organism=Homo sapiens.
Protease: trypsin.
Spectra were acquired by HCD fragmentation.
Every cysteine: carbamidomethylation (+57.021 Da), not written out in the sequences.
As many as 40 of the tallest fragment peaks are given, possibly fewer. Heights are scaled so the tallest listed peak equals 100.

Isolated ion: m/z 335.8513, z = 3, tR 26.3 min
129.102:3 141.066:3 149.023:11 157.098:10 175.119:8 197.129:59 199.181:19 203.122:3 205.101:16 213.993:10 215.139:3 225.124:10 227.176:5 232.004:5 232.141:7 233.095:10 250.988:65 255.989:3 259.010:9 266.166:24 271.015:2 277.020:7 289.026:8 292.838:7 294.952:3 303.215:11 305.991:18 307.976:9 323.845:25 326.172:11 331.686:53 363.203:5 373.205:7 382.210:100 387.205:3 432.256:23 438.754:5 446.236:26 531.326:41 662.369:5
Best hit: ELTMVEKR, probability 0.99
Molecular formula: C42H76N12O14S | Monoisotopic mass: 1004.5325 Da | Precursor mass error: -0.4 ppm | Taxon: Homo sapiens | Measured neutral mass: 1004.532 Da
Marked peaks: y1 at 175.119; internal TM-28 at 205.101; a2 at 215.139; b2-18 at 225.124; internal TM at 233.095; y4(2+) at 266.166; y7(3+) at 292.838; y2 at 303.215; b3-18 at 326.172; y5(2+) at 331.686; y6-18(2+) at 373.205; y6(2+) at 382.210; y3 at 432.256; y7(2+) at 438.754; y4 at 531.326; y5 at 662.369